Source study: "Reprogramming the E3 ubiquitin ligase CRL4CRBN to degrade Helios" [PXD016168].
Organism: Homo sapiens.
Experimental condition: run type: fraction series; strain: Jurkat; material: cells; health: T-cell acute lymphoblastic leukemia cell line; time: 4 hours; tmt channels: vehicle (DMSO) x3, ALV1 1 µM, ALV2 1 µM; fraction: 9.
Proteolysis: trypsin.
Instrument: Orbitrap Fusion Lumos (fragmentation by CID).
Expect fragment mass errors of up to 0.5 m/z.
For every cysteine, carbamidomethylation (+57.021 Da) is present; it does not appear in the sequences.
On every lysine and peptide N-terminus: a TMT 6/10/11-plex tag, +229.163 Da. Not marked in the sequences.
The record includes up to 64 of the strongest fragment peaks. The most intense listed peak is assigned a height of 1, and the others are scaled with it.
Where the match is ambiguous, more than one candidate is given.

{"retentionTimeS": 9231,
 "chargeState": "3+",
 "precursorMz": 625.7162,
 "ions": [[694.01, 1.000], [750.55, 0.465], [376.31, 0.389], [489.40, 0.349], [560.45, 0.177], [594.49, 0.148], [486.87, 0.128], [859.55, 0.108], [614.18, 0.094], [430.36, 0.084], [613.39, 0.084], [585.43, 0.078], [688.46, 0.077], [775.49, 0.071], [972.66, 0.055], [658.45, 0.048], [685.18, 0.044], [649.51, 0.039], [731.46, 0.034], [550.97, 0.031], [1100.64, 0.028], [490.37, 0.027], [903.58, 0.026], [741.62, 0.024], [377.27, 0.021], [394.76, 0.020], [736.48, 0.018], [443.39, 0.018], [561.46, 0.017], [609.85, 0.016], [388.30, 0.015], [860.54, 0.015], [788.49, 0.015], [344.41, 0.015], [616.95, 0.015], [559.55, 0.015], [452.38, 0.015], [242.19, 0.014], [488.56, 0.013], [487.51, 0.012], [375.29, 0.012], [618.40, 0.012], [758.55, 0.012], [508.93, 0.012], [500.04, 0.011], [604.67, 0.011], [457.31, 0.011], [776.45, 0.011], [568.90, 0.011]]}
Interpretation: STSLLGALQSQAIK
Probability correct: 99%
Other candidates: nothing close
Chemical formula: C77[13C]8H149N19[15N]2O25
Precursor error: +1.3 ppm
Share of listed intensity explained: 88%
Backbone bonds with an ion: 9 of 13
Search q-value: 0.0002
Source protein: Vacuolar protein sorting-associated protein 54 (VPS54, Q9P1Q0)
Position in protein: 657-670
Observed mass: 1874.127 Da
Order taken from the database: S1-L5
Ion assignments:
694.01	b(12)²⁺
750.55	b(13)²⁺
376.31	y(1)
489.40	y(2)
560.45	y(3)
594.49	b(10)²⁺
486.87	b(8)²⁺
859.55	b(7)
430.36	b(7)²⁺
585.43	b(10)-H2O²⁺
688.46	y(4)
775.49	y(5)
972.66	b(8)
658.45	b(11)²⁺
649.51	b(11)-H2O²⁺
731.46	b(5)
550.97	b(9)²⁺
1100.64	b(9)
490.37	y(2) 13C
903.58	y(6)
741.62	b(13)-H2O²⁺
377.27	y(1) 13C
394.76	b(6)²⁺
561.46	y(3) 13C
860.54	b(7) 13C
776.45	y(5) 13C